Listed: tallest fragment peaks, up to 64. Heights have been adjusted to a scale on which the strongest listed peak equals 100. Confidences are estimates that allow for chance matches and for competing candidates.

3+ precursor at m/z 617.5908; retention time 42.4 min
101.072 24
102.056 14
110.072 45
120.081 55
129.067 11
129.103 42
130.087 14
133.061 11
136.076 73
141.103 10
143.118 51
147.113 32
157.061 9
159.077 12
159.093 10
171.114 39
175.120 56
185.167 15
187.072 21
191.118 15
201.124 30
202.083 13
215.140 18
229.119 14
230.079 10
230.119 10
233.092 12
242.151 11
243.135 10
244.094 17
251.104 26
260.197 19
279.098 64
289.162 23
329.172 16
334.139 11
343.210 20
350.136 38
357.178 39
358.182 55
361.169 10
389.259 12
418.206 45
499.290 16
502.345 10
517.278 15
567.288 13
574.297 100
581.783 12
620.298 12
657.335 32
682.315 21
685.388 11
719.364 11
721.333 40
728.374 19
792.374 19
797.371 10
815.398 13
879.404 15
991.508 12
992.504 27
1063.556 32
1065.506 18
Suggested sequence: YDAFGEDSSSAM(ox)GVENR [0.99]
Elemental formula: C75H111N21O32S
Mass error: +4.4 ppm
Backbone bonds with an ion: 10 of 16
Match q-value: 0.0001
Species: Homo sapiens
Neutral mass: 1849.751 Da
Order not shown by the fragments: Y1-D2, F4-S9
Assigned peaks: y5 574.297, imm(Y) 136.076, b2 279.098, y1 175.120, imm(F) 120.081, y3 418.206, y6 721.333, b3 350.136, y6-CH4SO 657.335, a2 251.104, y2 289.162, y7 792.374, y7-CH4SO 728.374, y6-CH4SO(2+) 329.172, y4 517.278, y8 879.404, imm(E) 102.056, internal-DAF 334.139, y6(2+) 361.169

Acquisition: The sample derives from Homo sapiens. Sample details: strain: U-2 OS; material: cells. Enzymatic digestion was performed using trypsin. Instrument: Q Exactive HF, HCD.